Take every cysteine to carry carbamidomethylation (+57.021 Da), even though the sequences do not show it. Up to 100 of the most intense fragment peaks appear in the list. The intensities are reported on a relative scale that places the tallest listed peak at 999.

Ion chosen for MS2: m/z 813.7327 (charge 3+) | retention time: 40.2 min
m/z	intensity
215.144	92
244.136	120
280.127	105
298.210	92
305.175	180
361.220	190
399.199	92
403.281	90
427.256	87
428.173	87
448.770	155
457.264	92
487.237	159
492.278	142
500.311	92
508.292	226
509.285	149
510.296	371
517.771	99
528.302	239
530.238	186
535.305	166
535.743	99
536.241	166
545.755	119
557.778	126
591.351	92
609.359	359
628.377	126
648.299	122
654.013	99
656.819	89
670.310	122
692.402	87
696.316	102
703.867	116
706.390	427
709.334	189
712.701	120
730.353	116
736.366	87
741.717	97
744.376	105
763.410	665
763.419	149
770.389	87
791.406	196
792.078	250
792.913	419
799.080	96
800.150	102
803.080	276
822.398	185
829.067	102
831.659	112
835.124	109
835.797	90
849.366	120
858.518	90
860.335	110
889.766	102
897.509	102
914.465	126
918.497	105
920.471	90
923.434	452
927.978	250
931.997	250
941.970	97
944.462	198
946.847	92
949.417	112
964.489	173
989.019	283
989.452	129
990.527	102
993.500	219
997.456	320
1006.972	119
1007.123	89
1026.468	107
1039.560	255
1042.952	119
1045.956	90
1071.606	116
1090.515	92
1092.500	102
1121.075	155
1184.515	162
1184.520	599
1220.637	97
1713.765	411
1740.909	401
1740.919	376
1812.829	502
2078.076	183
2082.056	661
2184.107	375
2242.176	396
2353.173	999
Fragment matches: 361.220 = y(3), 508.292 = y(4), 305.175 = y(5)²⁺, 706.390 = y(6), 763.410 = y(7), 923.434 = y(8), 535.743 = y(9)²⁺, 1184.520 = y(10), 1713.765 = y(15), 1812.829 = y(16), 1006.972 = y(18)²⁺, 427.256 = b(4), 528.302 = b(5), 897.509 = b(9), 1090.515 = y(20)-NH3²⁺, 510.296 = b(5)-H2O, 609.359 = b(6)-H2O, 500.311 = a(5), 298.210 = internal-IIA, 399.199 = internal-VGNQ
ID: EIIATVVGNQMVNM(ox)CGPTFVSR [0.99]
Formula: C103H171N29O33S3
Theoretical neutral mass: 2438.1756 Da
Mass error: +0.3 ppm
Backbone bonds with an ion: 13 of 21
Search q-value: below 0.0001
Protein: NAD-specific glutamate dehydrogenase GdhZ (gdhZ, A0A0H3C571)
Taxon: Caulobacter vibrioides
Order not fixed by the main ion series: E1-A4, G8-N9, Q10-V12, V20-R22

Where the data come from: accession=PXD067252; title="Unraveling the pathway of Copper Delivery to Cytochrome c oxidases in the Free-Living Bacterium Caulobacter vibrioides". Sample organism: Caulobacter vibrioides NA1000. Experimental condition: strain: NA1000; material: whole cells. The protease used was trypsin. Which instrument? timsTOF Pro.